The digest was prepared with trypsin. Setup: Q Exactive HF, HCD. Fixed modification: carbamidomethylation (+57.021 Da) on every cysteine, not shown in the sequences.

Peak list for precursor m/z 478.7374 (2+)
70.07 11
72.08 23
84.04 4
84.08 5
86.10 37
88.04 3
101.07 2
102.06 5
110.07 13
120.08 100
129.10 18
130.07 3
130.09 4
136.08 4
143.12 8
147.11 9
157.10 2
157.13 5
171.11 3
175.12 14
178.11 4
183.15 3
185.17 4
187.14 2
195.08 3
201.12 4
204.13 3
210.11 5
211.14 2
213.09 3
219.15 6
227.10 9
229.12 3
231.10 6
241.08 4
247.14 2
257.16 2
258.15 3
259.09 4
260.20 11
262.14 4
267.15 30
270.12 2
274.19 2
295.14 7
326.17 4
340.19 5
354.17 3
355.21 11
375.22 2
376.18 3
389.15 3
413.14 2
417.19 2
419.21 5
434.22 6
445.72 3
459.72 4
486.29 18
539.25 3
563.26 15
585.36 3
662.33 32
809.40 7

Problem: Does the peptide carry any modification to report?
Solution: No modification to report.

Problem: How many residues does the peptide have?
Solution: Number of residues: 7.

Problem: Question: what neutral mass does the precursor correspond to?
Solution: That works out to 955.460 Da: (m/z − 1.00728) × 2.

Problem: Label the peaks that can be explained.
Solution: y1 +R at 175.12, y2 +V at 274.19, y3 +C at 434.22, y4 +E at 563.26, y5 +V at 662.33, y6 +F at 809.40, b2 +FF at 295.14, y2-NH3 at 257.16, y3-NH3 at 417.19, a2 at 267.15, int(VE-CO) at 201.12, int(FV-CO) at 219.15, int(VE) at 229.12, int(FV) at 247.14, int(VEC) at 389.15, immonium V at 72.08, immonium E-H2O at 84.04, immonium E at 102.06, immonium F at 120.08

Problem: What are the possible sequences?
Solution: FFVECVR [0.99]

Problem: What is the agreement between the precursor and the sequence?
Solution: Using the theoretical m/z of 478.7366, one obtains an error of +1.7 ppm.